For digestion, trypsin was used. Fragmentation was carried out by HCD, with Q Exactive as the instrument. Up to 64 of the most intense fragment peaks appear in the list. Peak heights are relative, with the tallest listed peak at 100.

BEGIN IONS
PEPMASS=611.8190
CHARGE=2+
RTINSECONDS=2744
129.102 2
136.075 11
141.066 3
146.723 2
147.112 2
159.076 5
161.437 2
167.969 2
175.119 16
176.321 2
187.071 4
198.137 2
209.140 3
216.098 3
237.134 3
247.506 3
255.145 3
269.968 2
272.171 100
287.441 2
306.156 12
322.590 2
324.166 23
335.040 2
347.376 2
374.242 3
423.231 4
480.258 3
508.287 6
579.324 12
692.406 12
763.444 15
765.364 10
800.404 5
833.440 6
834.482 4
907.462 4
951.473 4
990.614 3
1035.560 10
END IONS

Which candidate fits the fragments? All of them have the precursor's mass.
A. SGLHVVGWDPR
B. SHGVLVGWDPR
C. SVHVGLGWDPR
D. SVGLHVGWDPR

C = SVHVGLGWDPR. b and y ion matches: 3 for A, 3 for B, 7 for C and 3 for D.

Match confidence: almost certain
Annotation: 272.17 y2, 324.17 b3, 175.12 y1, 306.16 b3-H2O, 800.40 y7, 423.23 b4, 951.47 b9, 255.15 y2-NH3, 209.14 VH-CO internal, 480.26 b5, 237.13 VH internal